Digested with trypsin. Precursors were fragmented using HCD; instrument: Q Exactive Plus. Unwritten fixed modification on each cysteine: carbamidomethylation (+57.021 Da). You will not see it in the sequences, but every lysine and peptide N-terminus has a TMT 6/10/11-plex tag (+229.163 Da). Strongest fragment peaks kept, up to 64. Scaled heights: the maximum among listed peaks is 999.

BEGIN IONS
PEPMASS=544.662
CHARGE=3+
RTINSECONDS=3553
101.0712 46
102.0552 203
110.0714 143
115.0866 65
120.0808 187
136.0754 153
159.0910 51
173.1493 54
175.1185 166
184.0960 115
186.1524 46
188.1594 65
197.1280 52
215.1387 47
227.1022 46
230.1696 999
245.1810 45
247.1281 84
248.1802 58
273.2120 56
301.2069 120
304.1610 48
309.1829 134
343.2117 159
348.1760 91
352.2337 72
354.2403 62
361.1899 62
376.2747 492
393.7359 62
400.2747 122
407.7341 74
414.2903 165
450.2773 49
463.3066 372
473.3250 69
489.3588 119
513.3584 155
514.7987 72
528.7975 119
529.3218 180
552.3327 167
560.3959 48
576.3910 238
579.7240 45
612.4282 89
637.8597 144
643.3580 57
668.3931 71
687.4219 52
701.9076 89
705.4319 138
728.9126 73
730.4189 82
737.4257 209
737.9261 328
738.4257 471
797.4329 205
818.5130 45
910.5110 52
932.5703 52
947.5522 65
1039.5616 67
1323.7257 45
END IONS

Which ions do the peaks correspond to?
376.2747 (y1); 463.3066 (y2); 576.3910 (y3); 705.4319 (y4); 818.5130 (y5); 947.5522 (y6); 552.3327 (y7++); 301.2069 (b1); 414.2903 (b2); 529.3218 (b3); 343.2117 (b4++); 407.7341 (b5++); 528.7975 (b7++); 687.4219 (y4-H2O); 668.3931 (b4-NH3); 797.4329 (b5-NH3); 910.5110 (b6-NH3); 1039.5616 (b7-NH3); 273.2120 (a1); 102.0552 (imm E); 230.1696 (whole tag)

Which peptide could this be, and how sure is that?
ALDRELELSK
Match probability: 99%

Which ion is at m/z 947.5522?
The peak at m/z 947.5522 comes from y6, that is, the last 6 residues (ELELSK), charge 1+.

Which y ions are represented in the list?
y1, y2, y3, y4, y5, y6 and y7.